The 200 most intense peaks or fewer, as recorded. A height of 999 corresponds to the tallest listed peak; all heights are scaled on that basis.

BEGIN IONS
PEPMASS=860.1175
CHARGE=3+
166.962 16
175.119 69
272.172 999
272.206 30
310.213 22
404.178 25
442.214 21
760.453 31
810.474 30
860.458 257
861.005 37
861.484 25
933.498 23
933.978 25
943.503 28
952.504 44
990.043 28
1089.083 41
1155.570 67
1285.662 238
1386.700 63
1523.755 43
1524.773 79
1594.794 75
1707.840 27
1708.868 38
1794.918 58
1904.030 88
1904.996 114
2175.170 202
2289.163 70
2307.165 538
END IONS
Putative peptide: SSTGAPVLAHTPGVIGAQEVYRDPR, good, 90%
Modifications: none; Monoisotopic mass: 2577.3299 Da; Precursor error: +0.3 ppm; Explained intensity: 66%; Cleavages seen: 6 of 24
Peak annotations:
175.12 y1
272.17 y2
310.21 int. PVL
404.18 b5
933.50 y17^2+
990.04 y18^2+
1285.66 y11-H2O
1794.92 y16
2175.17 y20
2289.16 b23-H2O
2307.17 b23

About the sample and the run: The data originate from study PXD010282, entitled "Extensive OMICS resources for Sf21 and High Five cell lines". The study's record names Spodoptera frugiperda and Trichoplusia ni. The sample: strain: High Five; material: cells; extract: tryptic peptides, high pH reversed-phase prefractionated; method: MaxQuant Andromeda peak list, HCD FTMS. The proteins underwent trypsin digestion. Fragment m/z values are singly charged equivalents where a charge could be assigned, and as recorded otherwise.